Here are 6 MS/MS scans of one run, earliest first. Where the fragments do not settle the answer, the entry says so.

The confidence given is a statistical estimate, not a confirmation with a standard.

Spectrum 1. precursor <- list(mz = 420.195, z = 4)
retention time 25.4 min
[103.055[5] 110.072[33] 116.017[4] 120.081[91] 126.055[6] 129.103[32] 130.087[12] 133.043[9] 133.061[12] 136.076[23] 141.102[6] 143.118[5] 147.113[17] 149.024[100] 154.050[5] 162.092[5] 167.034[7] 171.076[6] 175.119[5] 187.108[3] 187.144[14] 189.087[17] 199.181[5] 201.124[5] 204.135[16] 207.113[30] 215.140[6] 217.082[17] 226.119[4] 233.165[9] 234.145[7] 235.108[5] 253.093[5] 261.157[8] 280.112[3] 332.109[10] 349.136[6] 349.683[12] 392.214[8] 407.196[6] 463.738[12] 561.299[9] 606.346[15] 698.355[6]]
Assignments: y(1) +K 147.113, y(2) +G 204.135, y(5) +GK(cam)D 561.299, y(6) +H 698.355, y(6)^2+ 349.683, y(7)^2+ +D 407.196, y(8)^2+ +L 463.738, b(2) +SE 217.082, b(3) +D 332.109, y(1)-18 129.103, y(1)-17 130.087, y(2)-17 187.108, a(2) 189.087, int DH 253.093, H immonium 110.072, F immonium 120.081, C(cam) immonium 133.043
Hits:
1) SEDC(cam)FILDHGK(cam)DGK - 45%
2) SEDC(cam)FILDHGKD(cam)GK - 25%
These differ only in where the modification sits.

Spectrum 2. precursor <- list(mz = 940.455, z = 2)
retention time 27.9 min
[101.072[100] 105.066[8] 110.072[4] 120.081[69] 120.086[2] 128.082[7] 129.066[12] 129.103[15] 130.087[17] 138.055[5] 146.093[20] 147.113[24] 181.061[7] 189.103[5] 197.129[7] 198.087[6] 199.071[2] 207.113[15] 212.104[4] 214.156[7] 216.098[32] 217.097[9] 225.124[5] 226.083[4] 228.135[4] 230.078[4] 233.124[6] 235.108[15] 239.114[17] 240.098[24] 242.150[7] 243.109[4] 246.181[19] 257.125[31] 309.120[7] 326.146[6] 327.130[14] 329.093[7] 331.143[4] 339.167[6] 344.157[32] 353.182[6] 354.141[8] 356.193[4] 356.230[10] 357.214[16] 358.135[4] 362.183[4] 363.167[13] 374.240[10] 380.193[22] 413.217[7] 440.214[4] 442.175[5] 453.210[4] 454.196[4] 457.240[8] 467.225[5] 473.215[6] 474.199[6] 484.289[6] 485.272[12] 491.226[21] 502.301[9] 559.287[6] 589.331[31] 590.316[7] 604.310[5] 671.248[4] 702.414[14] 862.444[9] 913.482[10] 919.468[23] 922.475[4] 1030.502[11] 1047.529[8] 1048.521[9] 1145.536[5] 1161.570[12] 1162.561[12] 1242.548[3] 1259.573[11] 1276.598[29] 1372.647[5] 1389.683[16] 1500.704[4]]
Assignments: y(1) +K 147.113, y(2) +V 246.181, y(3) +Q 374.240, y(4) +Q 502.301, y(5) +S 589.331, y(6) +L 702.414, y(7) +C(cam) 862.444, y(8) +G 919.468, y(9) +Q 1047.529, y(10) +N(deam) 1162.561, y(11) +N 1276.598, y(12) +L 1389.683, b(2) +FS 235.108, b(3) +Q 363.167, b(4) +Q 491.226, b(5) +L 604.310, y(1)-18 129.103, y(1)-17 130.087, y(3)-18 356.230, y(3)-17 357.214, y(4)-18 484.289, y(4)-17 485.272, y(9)-17 1030.502, y(10)-17 1145.536, y(11)-17 1259.573, y(12)-17 1372.647, y(13)-17 1500.704, b(2)-18 217.097, b(4)-18 473.215, b(4)-17 474.199, a(2) 207.113, int SQ-18 198.087, int QL-28 214.156, int SQ 216.098, int LN 228.135, int NN(deam) 230.078, int QL 242.150, int QQ 257.125, int SQQ-18 326.146, int GC(cam)L 331.143, int SQQ 344.157, int QLN 356.193, int NN(deam)Q 358.135, int SQQL 457.240, Q immonium 101.072, F immonium 120.081
Hits:
1) FSQQLNN(deam)QGC(cam)LSQQVK - 65%
2) FSQQLN(deam)NQGC(cam)LSQQVK - 25%
3) FSQQLNNQ(deam)GC(cam)LSQQVK - 10%
These differ only in where the modification sits.

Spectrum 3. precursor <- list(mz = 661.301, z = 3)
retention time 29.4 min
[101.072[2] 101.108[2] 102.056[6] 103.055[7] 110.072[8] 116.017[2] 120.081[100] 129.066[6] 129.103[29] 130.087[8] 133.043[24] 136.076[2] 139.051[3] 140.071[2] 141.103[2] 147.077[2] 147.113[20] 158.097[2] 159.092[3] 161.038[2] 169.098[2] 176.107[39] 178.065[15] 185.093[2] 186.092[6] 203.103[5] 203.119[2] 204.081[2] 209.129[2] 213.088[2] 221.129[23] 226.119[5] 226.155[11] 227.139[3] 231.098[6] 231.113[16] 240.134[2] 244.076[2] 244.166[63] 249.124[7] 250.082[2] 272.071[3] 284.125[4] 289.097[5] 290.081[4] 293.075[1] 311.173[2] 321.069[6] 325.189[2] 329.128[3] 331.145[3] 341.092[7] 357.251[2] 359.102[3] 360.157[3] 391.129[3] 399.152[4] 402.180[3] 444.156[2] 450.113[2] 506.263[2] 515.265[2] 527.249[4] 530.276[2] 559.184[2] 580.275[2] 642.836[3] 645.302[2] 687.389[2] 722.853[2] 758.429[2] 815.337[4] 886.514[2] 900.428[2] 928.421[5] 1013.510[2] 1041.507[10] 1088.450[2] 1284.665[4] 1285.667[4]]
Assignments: y(1) +K 147.113, y(2) +P 244.166, y(3) +I 357.251, y(6) +GC(cam)L 687.389, y(7) +A 758.429, y(8) +K 886.514, y(12) 1284.665, y(12)^2+ 642.836, y(13)^2+ +C(cam) 722.853, b(2) +FT 249.124, y(1)-18 129.103, y(1)-17 130.087, y(2)-18 226.155, y(2)-17 227.139, b(2)-18 231.113, b(3)-18 360.157, a(2) 221.129, int AG-28 101.072, int AG 129.066, int PA-28 141.103, int PA 169.098, int TE-28 203.103, int TE-18 213.088, int TE 231.098, int EC(cam)-18 272.071, int PAD 284.125, int AGC(cam) 289.097, int EC(cam) 290.081, int C(cam)C(cam)-28 293.075, int C(cam)C(cam) 321.069, int C(cam)PA 329.128, int GC(cam)L 331.145, int TEC(cam) 391.129, int PADD 399.152, int AGC(cam)L 402.180, int C(cam)PAD 444.156, int EC(cam)C(cam) 450.113, int PADDK 527.249, K immonium 101.108, E immonium 102.056, F immonium 120.081, C(cam) immonium 133.043, y(12) isotope 1285.667
Hits:
1) FTEC(cam)C(cam)PADDKAGC(cam)LIPK - 99%
Explained intensity: 72% | Residues the ladder does not order: F1-T2, E3-C4, P6-D9, G12-L14

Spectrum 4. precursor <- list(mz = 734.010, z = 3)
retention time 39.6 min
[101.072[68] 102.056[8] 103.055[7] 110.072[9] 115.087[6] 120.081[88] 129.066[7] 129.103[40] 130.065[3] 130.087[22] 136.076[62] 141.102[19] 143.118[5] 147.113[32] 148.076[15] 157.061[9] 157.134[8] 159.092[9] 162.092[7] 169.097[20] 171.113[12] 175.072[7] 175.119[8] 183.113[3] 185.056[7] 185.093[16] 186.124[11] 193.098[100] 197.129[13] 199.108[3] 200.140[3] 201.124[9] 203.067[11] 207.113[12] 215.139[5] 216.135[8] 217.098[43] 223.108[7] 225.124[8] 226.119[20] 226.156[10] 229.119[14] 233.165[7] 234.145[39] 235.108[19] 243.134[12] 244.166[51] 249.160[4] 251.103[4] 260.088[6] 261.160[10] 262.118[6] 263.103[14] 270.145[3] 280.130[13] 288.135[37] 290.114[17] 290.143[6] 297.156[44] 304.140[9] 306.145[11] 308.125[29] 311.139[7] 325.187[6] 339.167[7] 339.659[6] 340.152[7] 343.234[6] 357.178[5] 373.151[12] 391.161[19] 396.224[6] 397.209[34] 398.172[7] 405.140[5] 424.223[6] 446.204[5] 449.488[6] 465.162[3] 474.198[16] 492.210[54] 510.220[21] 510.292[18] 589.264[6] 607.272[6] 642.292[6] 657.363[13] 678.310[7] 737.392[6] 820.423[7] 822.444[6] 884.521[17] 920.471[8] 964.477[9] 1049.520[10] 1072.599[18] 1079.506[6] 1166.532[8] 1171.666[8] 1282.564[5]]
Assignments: y(1) +K 147.113, y(2) +S 234.145, y(3) +Y 397.209, y(3)^2+ 199.108, y(4) +L 510.292, y(5) +F 657.363, y(6) +Y 820.423, y(8) +GS 964.477, y(9) +D 1079.506, y(10) +S 1166.532, b(2) +(cam)-YS 308.125, b(4) +TT 510.220, b(5) +P 607.272, b(6) +A 678.310, y(1)-18 129.103, y(1)-17 130.087, y(2)-18 216.135, b(2)-18 290.114, b(3)-18 391.161, b(4)-18 492.210, b(5)-18 589.264, a(1) 193.098, a(2) 280.130, int PA-28 141.102, int PA 169.097, int DS-28 175.072, int DS-18 185.056, int LD-28 201.124, int DS 203.067, int SY-28 223.108, int LD 229.119, int FL-28 233.165, int SY 251.103, int SDG 260.088, int FL 261.160, int TPA 270.145, int PAQ 297.156, int YF 311.139, int QLD 357.178, int SYF 398.172, int YFL 424.223, Q immonium 101.072, F immonium 120.081, Y immonium 136.076
Hits:
1) (cam)-YSTTPAQLDSDGSYFLYSK - 75%

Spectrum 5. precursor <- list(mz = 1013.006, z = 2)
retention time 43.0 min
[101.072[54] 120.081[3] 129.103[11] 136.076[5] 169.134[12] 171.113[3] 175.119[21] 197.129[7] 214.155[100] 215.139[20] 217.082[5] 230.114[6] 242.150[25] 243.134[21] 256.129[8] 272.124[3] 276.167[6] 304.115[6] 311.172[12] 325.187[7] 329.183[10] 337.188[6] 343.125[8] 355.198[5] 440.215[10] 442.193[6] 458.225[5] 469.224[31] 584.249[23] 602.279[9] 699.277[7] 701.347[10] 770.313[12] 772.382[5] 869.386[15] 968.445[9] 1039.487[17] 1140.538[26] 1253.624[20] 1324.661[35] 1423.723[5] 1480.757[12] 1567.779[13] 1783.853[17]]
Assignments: y(1) +R 175.119, y(3) +YM 469.224, y(4) +D 584.249, y(5) +D 699.277, y(6) +A 770.313, y(7) +V 869.386, y(8) +V 968.445, y(9) +A 1039.487, y(10) +T 1140.538, y(11) +L 1253.624, y(12) +A 1324.661, y(13) +V 1423.723, y(14) +G 1480.757, y(15) +S 1567.779, y(17) +SE 1783.853, b(2) +(cam)-AI 242.150, b(3) +S 329.183, b(4) +E 458.225, b(6) +SG 602.279, b(7) +V 701.347, b(8) +A 772.382, b(3)-18 311.172, b(4)-18 440.215, a(1) 101.072, a(2) 214.155, int VA 171.113, int LT-18 197.129, int LT 215.139, int SE 217.082, int SES 304.115, Y immonium 136.076
Hits:
1) (cam)-AISESGVALTAVVADDYMR - 65%

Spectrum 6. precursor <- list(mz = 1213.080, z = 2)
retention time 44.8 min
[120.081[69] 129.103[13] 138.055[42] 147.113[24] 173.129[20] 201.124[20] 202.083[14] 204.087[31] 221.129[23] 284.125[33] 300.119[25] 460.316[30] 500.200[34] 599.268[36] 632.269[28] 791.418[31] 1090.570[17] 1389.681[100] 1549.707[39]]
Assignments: y(1) +K 147.113, y(4) +LSL 460.316, y(7) +SDQ(deam) 791.418, y(10) +AEV 1090.570, y(13) +PSD 1389.681, y(14) +C(cam) 1549.707, y(1)-18 129.103, b(3)-18 284.125, b(6)-18 632.269, int SL-28 173.129, int SL 201.124, int NS 202.083, int PSD 300.119, int PSDAE 500.200, int PSDAEV 599.268, F immonium 120.081
Hits:
1) EATFNSLLC(cam)PSDAEVSDQ(deam)LSLK - 85%
Explained intensity: 85% | Residues the ladder does not order: E1-L8, P10-D12, A13-V15, S16-Q18, L19-L21

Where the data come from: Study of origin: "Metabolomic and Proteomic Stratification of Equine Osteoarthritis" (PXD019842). The origin of the sample is Equus caballus. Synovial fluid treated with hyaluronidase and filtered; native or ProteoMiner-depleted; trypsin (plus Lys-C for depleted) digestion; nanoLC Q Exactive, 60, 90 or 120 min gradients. The digest was prepared with trypsin. The spectra were recorded on Q Exactive.